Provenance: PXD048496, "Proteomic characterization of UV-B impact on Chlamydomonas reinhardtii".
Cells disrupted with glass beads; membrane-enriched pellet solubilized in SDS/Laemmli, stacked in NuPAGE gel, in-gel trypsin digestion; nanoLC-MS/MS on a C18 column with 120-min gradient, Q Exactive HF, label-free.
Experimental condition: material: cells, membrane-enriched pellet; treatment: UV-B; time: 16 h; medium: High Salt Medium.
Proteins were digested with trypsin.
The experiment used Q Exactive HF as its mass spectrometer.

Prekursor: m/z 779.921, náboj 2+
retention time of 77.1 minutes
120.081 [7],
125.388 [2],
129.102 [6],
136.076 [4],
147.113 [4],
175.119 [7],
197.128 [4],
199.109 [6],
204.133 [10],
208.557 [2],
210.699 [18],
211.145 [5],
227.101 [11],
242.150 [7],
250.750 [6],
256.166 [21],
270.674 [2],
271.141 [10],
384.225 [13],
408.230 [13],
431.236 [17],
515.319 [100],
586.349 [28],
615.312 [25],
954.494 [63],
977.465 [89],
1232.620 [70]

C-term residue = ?
Lysine, written K.

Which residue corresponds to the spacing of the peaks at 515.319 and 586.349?
The separation is 71.030, consistent with alanine (A) at residue mass 71.037.

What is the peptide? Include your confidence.
AALAGVVMEMAPTLGK
Estimated probability: 99%

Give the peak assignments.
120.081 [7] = ?,
125.388 [2] = ?,
129.102 [6] = y1-H2O,
136.076 [4] = ?,
147.113 [4] = y1,
175.119 [7] = ?,
197.128 [4] = ?,
199.109 [6] = internal PT,
204.133 [10] = y2,
208.557 [2] = ?,
210.699 [18] = ?,
211.145 [5] = ?,
227.101 [11] = ?,
242.150 [7] = internal LAG,
250.750 [6] = ?,
256.166 [21] = b3,
270.674 [2] = ?,
271.141 [10] = ?,
384.225 [13] = b5,
408.230 [13] = ?,
431.236 [17] = ?,
515.319 [100] = y5,
586.349 [28] = y6,
615.312 [25] = ?,
954.494 [63] = ?,
977.465 [89] = y9,
1232.620 [70] = y12

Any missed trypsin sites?
No, none.